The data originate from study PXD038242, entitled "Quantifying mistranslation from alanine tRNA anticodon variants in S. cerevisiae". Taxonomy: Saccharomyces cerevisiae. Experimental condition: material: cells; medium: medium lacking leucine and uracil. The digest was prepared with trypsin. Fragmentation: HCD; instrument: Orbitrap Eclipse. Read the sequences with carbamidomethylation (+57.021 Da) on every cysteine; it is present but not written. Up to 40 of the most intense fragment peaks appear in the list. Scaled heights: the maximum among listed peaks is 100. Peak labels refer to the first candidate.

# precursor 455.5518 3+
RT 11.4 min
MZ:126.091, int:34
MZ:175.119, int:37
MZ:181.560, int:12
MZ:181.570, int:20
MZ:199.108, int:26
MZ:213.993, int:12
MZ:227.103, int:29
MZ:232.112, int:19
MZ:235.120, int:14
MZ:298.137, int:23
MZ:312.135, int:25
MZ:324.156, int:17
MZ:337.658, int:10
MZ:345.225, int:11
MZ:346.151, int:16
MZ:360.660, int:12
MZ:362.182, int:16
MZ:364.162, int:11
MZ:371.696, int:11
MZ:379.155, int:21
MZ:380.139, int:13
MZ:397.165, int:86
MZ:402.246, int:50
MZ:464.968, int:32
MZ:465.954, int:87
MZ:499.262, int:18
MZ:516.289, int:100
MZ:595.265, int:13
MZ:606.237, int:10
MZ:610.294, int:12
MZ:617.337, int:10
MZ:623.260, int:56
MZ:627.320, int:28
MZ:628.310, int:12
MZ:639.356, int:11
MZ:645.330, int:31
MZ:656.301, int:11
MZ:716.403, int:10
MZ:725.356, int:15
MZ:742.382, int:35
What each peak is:
126.09,imm K(ac)-17
175.12,y(1)
199.11,internal PE-28
227.10,internal PE
232.11,a(2)
235.12,internal HP
312.14,b(5)^2+
324.16,internal PEP
345.23,y(2)
346.15,internal HPE-18
360.66,b(6)^2+
364.16,internal HPE
371.70,y(6)^2+
379.16,b(3)-18
397.17,b(3)
402.25,y(3)
499.26,y(4)-17
516.29,y(4)
595.27,a(5)
623.26,b(5)
627.32,y(5)-18
628.31,y(5)-17
645.33,y(5)
725.36,y(6)-17
742.38,y(6)
Likeliest peptide: CVHPEPENGK[+42.0106]R (prob. 0.99)
Mods: acetylation on K10
Calculated monoisotopic mass: 1363.6303 Da
Bond coverage: 7 of 10
Protein: DNA-directed RNA polymerase I subunit RPA190 (RPA190, P10964)
Position in protein: 1507-1517
Protein's organism: Saccharomyces cerevisiae